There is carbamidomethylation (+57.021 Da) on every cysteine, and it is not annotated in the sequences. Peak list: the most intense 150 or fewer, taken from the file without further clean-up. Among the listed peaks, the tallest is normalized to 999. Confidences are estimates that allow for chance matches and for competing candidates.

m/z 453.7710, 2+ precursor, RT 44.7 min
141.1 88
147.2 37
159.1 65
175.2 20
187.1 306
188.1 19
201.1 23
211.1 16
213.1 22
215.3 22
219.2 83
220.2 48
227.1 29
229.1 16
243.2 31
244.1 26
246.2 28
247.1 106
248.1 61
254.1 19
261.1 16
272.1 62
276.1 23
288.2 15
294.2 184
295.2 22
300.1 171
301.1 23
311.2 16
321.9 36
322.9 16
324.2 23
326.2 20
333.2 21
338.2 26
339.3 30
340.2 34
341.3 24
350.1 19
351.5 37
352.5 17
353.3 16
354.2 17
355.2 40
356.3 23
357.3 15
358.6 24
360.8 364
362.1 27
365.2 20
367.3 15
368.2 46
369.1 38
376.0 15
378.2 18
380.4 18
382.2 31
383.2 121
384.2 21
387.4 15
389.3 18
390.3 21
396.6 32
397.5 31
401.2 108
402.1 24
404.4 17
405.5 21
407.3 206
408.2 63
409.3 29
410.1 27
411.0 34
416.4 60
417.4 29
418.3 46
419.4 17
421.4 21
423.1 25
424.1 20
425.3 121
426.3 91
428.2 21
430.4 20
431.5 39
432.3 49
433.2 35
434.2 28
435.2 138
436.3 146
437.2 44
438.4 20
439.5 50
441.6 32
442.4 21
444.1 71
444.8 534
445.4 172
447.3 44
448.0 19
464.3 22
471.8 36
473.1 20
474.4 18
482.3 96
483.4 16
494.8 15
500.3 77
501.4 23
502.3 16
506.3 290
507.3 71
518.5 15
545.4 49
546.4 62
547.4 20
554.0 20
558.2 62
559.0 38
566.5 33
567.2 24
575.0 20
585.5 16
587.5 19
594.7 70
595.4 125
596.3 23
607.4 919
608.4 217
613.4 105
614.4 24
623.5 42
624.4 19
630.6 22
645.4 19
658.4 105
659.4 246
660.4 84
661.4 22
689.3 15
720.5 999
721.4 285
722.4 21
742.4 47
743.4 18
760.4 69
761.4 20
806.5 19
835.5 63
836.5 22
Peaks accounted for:
mz,ion
147.2,y1 +K
294.2,y2 +F
407.3,y3 +L
506.3,y4 +V
607.4,y5 +T
720.5,y6 +I
360.8,y6++
835.5,y7 +D
187.1,b2 +AD
300.1,b3 +I
401.2,b4 +T
500.3,b5 +V
613.4,b6 +L
760.4,b7 +F
276.1,y2-H2O
390.3,y3-NH3
383.2,b4-H2O
482.3,b5-H2O
595.4,b6-H2O
742.4,b7-H2O
159.1,a2
272.1,a3
444.8,precursor-H2O++
384.2,b4-H2O isotope
402.1,b4 isotope
408.2,y3 isotope
483.4,b5-H2O isotope
501.4,b5 isotope
507.3,y4 isotope
596.3,b6-H2O isotope
608.4,y5 isotope
614.4,b6 isotope
721.4,y6 isotope
743.4,b7-H2O isotope
761.4,b7 isotope
836.5,y7 isotope
Call: ADITVLFK
Reliability: very high
Calculated monoisotopic mass: 905.5222 Da | Intensity explained: 58% | Backbone bonds with an ion: 7 of 7 | Specificity: one end was not made by the enzyme | Order not shown by the fragments: none

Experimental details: Recorded for this sample: run type: standard; material: synthetic tryptic peptide pool. Precursors were fragmented using CID; instrument: Orbitrap Fusion ETD. Fragments were measured at unit resolution, so match them within 0.5 m/z. No biological sample was used; the peptides were synthesised.